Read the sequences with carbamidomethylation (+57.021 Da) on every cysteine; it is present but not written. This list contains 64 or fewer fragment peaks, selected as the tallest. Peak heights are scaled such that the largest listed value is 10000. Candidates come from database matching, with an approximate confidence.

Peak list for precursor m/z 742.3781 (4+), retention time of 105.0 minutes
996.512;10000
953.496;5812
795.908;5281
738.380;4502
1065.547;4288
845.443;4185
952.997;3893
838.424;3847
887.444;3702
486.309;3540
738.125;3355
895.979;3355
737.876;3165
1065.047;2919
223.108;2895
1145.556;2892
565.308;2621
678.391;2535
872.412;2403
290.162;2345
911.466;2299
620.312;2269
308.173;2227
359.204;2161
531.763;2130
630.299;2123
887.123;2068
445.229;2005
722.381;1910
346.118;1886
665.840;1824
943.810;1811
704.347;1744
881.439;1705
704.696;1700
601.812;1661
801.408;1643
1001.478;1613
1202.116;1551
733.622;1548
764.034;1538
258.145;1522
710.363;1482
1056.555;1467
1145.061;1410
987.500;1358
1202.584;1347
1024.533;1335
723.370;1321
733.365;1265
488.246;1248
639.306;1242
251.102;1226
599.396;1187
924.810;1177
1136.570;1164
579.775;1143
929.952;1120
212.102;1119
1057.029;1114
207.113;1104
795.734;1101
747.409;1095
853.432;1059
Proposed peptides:
* HGITGVLCHSNTVFLQALEGDREAVSR 0.99
Modified residues: only the fixed ones
Molecular formula: C126H204N40O41S
Monoisotopic mass: 2965.4828 Da
Share of listed intensity explained: 69%
Bond coverage: 17 of 26
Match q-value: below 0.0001
Protein match: BLUF domain-containing protein (Rmet_3989, Q1LG69)
Position in protein: 34-60
Measured neutral mass: 2965.483 Da
Peak identities: 996.51 y18++, 953.50 y17++ 13C, 795.91 y14++, 738.38 precursor-NH3++++ 13C, 1065.55 y19++ 13C, 845.44 y15++, 953.00 y17++, 838.42 b8, 738.13 precursor-NH3++++, 895.98 y16++, 737.88 precursor-H2O++++, 1065.05 y19++, 1145.56 y20++ 13C, 565.31 b6, 678.39 b7, 290.16 b3-H2O, 308.17 b3, 359.20 y6++, 531.76 b10++, 630.30 b12-H2O++, 887.12 y24+++, 445.23 y8++, 722.38 y13++, 665.84 y12++, 943.81 y26+++, 601.81 y11++, 801.41 y21+++, 1001.48 y9-NH3, 258.15 TGV internal, 710.36 y19+++, 1145.06 y20++, 987.50 y18-H2O++, 488.25 b9++, 639.31 b12++, 924.81 y25+++, 579.78 b11-H2O++, 853.43 y23+++

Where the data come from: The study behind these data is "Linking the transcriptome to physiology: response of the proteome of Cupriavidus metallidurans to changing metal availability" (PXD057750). The sample was taken from Cupriavidus metallidurans CH34. The sample: medium: Tris-buffered mineral salt medium with sodium gluconate. Protease for the digest: trypsin. Measured on Orbitrap Exploris 480 (HCD).